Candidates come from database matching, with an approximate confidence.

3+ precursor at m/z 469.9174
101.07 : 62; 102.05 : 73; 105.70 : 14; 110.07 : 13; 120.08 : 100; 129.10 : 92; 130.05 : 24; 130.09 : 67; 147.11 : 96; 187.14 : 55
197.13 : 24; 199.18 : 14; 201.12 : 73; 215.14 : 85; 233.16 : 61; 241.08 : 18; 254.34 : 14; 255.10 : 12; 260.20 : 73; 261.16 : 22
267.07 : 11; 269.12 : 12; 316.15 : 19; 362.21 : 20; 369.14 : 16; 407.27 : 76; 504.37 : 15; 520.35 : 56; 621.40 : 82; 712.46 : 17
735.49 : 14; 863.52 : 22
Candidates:
1) EEQGTEITLFLK (secure)
Precursor error: +0.8 ppm; Intensity explained: 81%; Cleavages seen: 6 of 11; Protein's organism: Helicobacter pylori; Order not fixed by the main ion series: E1-T5, E6-I7
What each peak is: 101.07 is immonium Q, 102.05 is a1, 120.08 is immonium F, 129.10 is y1-H2O, 130.09 is y1-NH3, 147.11 is y1, 187.14 is internal IT-CO, 197.13 is internal IT-H2O, 215.14 is internal IT, 233.16 is internal LF-CO, 241.08 is b2-H2O, 260.20 is y2, 261.16 is internal LF, 362.21 is internal TLF, 369.14 is b3-H2O, 407.27 is y3, 520.35 is y4, 621.40 is y5, 863.52 is y7

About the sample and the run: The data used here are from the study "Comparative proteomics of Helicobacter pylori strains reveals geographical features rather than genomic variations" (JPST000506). Sample conditions: organism: Helicobacter pylori. Digestion was done with trypsin.